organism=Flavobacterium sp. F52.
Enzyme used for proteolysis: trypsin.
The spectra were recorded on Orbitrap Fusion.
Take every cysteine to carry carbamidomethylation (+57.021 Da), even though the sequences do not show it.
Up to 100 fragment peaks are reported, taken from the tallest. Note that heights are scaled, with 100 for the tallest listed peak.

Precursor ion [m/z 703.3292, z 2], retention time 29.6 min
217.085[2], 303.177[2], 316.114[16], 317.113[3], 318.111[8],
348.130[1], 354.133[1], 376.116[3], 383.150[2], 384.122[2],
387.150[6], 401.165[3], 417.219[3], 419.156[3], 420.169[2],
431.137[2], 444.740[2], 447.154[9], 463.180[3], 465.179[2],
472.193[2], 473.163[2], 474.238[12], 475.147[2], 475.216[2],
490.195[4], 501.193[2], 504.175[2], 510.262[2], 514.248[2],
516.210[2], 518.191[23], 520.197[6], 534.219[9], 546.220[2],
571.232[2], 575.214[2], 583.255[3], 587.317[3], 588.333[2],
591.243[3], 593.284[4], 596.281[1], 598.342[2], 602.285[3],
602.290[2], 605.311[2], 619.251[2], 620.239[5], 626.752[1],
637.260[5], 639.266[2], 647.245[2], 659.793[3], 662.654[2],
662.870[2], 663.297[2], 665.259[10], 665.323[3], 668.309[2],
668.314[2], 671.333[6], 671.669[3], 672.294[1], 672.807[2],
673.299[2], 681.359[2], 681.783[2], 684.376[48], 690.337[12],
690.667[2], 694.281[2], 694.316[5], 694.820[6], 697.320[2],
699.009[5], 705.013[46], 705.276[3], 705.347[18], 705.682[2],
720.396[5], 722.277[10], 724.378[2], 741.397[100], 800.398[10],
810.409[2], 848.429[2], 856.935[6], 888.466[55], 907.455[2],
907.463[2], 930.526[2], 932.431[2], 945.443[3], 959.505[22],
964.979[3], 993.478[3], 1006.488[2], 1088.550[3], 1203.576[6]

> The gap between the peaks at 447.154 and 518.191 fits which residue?
Taking the difference yields 71.037, in agreement with alanine (A), residue mass 71.037.

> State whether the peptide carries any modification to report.
No.

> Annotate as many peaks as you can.
mz,ion
741.397,y7
888.466,y8
684.376,y6
518.191,b5
959.505,y9
316.114,DEA internal
474.238,y4
665.259,b6
722.277,b7
447.154,b4
318.111,b3
694.820,prec-NH3^2
1203.576,y11
637.260,a6
694.316,prec-H2O^2
490.195,a5
593.284,y11-H2O^2
419.156,a4
587.317,y5
1088.550,y10
463.180,DEAF internal
376.116,MDE internal
417.219,y3
602.290,y11^2
303.177,y2
444.740,y8^2
647.245,b6-H2O
694.281,a7
724.378,y7-NH3

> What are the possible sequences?
AMDEAFGPLGNQR [secure, 99%]

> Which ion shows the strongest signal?
That peak, m/z 741.397, is y7: the last 7 residues (GPLGNQR), charge 1+.

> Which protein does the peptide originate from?
Periplasmic chaperone PpiD (NU08_1019, A0A444W388, Flavobacterium anhuiense), residues 506 to 518; the same sequence is also encoded elsewhere (other genes: 1).